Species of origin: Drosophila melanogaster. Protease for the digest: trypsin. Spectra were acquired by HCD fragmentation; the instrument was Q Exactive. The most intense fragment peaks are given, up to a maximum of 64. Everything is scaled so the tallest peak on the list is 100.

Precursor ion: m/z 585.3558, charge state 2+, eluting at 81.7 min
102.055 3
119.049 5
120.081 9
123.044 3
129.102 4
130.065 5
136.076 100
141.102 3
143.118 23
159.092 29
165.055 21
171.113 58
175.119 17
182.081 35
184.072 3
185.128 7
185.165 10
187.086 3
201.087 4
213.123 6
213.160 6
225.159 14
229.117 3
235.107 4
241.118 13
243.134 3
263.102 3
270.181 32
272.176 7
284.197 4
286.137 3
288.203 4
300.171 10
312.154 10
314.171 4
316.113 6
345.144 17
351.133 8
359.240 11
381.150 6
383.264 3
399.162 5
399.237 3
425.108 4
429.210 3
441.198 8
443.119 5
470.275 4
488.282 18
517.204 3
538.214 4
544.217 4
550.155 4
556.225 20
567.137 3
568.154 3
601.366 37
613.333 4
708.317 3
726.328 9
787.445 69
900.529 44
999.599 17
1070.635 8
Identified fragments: 175.119: y1+; 288.203: y2+; 359.240: y3+; 488.282: y4+; 601.366: y5+; 787.445: y6+; 900.529: y7+; 999.599: y8+; 1070.635: y9+; 171.113: b2+; 270.181: b3+; 383.264: b4+; 470.275: y4-H2O+; 143.118: a2+; 185.128: AI internal; 185.165: VL-CO internal; 201.087: EA internal; 213.160: VL internal; 243.134: LE internal; 272.176: LW-CO internal; 284.197: AVL internal; 300.171: LW internal; 314.171: LEA internal; 399.237: VLW internal; 429.210: WLE internal; 102.055: imm. E; 159.092: imm. W
Putative peptide: VAVLWLEAIR [near certain]
Modified residues: none
Elemental formula: C56H92N14O13
Calculated monoisotopic mass: 1168.6968 Da
Share of listed intensity explained: 55%
Cleavages seen: 9 of 9
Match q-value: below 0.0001
Taxon: Drosophila melanogaster
Precursor neutral mass: 1168.697 Da
Order taken from the database: none